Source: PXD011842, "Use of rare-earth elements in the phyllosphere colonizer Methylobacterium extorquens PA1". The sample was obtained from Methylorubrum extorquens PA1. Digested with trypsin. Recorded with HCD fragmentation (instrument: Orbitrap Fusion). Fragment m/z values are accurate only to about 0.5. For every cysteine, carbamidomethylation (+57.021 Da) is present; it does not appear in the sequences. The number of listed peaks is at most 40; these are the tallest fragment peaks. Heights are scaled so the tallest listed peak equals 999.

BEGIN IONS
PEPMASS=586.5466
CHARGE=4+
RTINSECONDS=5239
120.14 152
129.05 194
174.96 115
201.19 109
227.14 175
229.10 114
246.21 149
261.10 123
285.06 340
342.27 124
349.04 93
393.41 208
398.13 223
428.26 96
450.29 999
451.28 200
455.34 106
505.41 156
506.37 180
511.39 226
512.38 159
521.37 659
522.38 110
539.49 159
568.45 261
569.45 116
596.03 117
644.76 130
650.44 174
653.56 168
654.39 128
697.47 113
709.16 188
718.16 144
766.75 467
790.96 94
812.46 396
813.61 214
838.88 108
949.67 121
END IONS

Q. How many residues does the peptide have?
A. Its length is 21 residues.

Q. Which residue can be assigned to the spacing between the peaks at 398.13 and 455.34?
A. Observed difference: 57.21. Matching residue: glycine (G). Residue mass: 57.02.

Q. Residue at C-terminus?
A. Residue: arginine (R).

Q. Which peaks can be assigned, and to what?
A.
y1 +R 174.96
y2 +A 246.21
y3 +F 393.41
y4 +G 450.29
y5 +A 521.37
y6 +E 650.44
y9 +ADL 949.67
y10++ +K 539.49
y11++ +L 596.03
y12++ +D 653.56
y13++ +E 718.16
y14++ +P 766.75
b3 +FHI 398.13
b4 +G 455.34
b5 +L 568.45
b6 +E 697.47
b7 +D 812.46
b14++ 790.96
y2-NH3 229.10
b2 or b5++ 285.06
Imm-F 120.14
y4 iso1 451.28
y5 iso1 522.38
b5 iso1 569.45
b7 iso1 813.61

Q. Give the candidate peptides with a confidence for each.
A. FHIGLEDPEDLKADLEAGFAR, 99%